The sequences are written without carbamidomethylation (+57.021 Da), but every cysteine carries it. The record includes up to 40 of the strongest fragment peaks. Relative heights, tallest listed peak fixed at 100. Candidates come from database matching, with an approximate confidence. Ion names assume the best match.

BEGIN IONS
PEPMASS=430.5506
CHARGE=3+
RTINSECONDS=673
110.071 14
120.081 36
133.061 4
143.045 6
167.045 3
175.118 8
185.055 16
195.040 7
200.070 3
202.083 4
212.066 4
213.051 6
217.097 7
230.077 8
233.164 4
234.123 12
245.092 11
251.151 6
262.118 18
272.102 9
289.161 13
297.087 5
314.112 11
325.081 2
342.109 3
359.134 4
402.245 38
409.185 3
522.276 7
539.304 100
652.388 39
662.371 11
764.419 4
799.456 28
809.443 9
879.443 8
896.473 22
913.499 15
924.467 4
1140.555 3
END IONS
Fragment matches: 175.118 is y1+ +R, 289.161 is y2+ +N, 402.245 is y3+ +L, 539.304 is y4+ +H, 652.388 is y5+ +L, 799.456 is y6+ +F, 913.499 is y7+ +N, 230.077 is b2+ +DN, 522.276 is y4-NH3+, 896.473 is y7-NH3+, 212.066 is b2-H2O+, 213.051 is b2-NH3+, 359.134 is b3-H2O+, 202.083 is a2+, 234.123 is internal NF-CO, 251.151 is internal LH, 262.118 is internal NF, 409.185 is internal FNF, 110.071 is Imm-H, 120.081 is Imm-F
Best hit: DNFNFLHLNR, very high, 99%
PTMs: none
Formula: C58H84N18O16
Calculated monoisotopic mass: 1288.6313 Da
Matched intensity: 75%
Bonds covered: 8 of 9
Stretches of unproven order: D1-N2

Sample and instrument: Cell lysates digested, peptides fractionated into many fractions (possibly stable isotope labelled), analysed by LC-MS/MS on an Orbitrap Fusion Lumos; reanalysed with MaxQuant. Experimental condition: material: cells. Proteins were proteolysed with trypsin. Instrument for these spectra: Orbitrap Fusion Lumos.